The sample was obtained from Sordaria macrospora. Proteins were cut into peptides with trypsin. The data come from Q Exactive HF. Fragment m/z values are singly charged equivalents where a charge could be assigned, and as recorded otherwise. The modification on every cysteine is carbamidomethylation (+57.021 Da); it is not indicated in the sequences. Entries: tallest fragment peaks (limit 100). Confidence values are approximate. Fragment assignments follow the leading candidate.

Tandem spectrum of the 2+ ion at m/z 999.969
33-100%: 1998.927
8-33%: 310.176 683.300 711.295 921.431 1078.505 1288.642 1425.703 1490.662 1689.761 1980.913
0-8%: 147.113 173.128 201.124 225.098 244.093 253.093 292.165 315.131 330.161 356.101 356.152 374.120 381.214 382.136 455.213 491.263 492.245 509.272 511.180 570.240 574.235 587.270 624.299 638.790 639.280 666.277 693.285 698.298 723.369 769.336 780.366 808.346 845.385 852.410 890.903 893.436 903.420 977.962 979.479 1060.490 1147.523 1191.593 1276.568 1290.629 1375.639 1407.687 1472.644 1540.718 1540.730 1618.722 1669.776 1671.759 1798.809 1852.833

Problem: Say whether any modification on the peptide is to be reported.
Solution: No.

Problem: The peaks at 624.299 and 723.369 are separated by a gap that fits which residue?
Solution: Observed difference: 99.070. Matching residue: valine (V). Residue mass: 99.068.

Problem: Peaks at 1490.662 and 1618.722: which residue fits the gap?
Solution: The spacing comes out at 128.060. That corresponds to glutamine (Q), residue mass 128.059.

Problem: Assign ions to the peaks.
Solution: y1+ = 147.113, a2+ = 173.128, b2+ = 201.124, internal DH-CO = 225.098, internal DQ = 244.093, internal DH = 253.093, y2-H2O+ = 292.165, y2+ = 310.176, internal DQA = 315.131, internal EED = 374.120, y3+ = 381.214, internal EDH = 382.136, internal PEEV = 455.213, y4-H2O+ = 491.263, y4-NH3+ = 492.245, y4+ = 509.272, internal EEDH = 511.180, internal PEEVD = 570.240, b5+ = 574.235, y5+ = 624.299, b11++ = 638.790, a6+ = 683.300, b6-H2O+ = 693.285, internal PEEVDQ = 698.298, b6+ = 711.295, y6+ = 723.369, b7+ = 808.346, b15++ = 845.385, y7+ = 852.410, y15-H2O++ = 890.903, a8+ = 893.436, b8-H2O+ = 903.420, b8+ = 921.431, y9-H2O+ = 1060.490, y9+ = 1078.505, b10+ = 1147.523, y10+ = 1191.593, b11+ = 1276.568, y11+ = 1288.642, b12+ = 1375.639, y12-H2O+ = 1407.687, y12+ = 1425.703, b13-H2O+ = 1472.644, b13+ = 1490.662, y13+ = 1540.730, b14+ = 1618.722, y14+ = 1669.776, b15-H2O+ = 1671.759, b15+ = 1689.761, y15+ = 1798.809, b16+ = 1852.833, prec+ = 1998.927

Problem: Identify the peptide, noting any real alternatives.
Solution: TVEEDHPIPEEVDQAYK
ID confidence: 0.99

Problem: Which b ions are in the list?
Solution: b2, b5, b6, b7, b8, b10, b11, b12, b13, b14, b15 and b16.

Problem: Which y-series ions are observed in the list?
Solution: y1, y2, y3, y4, y5, y6, y7, y9, y10, y11, y12, y13, y14 and y15.